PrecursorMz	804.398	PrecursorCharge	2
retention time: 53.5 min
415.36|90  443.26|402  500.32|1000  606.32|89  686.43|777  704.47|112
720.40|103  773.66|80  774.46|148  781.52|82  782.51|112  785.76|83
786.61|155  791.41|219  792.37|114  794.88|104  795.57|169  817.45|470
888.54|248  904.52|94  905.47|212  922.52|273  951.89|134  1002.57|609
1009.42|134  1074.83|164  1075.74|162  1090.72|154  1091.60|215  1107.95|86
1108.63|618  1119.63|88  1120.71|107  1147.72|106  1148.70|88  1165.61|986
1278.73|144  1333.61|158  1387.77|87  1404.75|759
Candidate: VTEIYNAMWGPAAGK (99%)
Mods: none
Elemental formula: C73H110N18O21S
Monoisotopic mass: 1606.7814 Da
Backbone bonds with an ion: 10 of 14
Precursor neutral mass: 1606.781 Da
Residues whose order the peaks leave open: V1-T2, G10-A12, G14-K15
Assigned peaks: {"500.32": "y6", "686.43": "y7", "817.45": "y8", "888.54": "y9", "1002.57": "y10", "1165.61": "y11", "1278.73": "y12", "704.47": "y13^2+", "606.32": "b5", "720.40": "b6", "791.41": "b7", "922.52": "b8", "1108.63": "b9", "1333.61": "b12", "1404.75": "b13", "773.66": "b7-18", "774.46": "b7-17", "904.52": "b8-18", "905.47": "b8-17", "1091.60": "b9-17", "1387.77": "b13-17", "415.36": "a4", "443.26": "y5 or b4", "795.57": "precursor-18^2+", "792.37": "b7 M+1"}

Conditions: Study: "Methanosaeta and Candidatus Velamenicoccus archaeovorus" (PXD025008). Sample conditions: run type: fraction series; organism: Methanosaeta and Candidatus Velamenicoccus archaeovorus (enrichment culture); material: cells; medium: methanogenic medium with limonene as carbon source; fraction: gel slice 10. The peptides result from digestion with trypsin. The spectra come from LTQ Orbitrap Velos, and fragmentation was by CID. Low-resolution MS/MS; allow 0.5 m/z on fragment masses.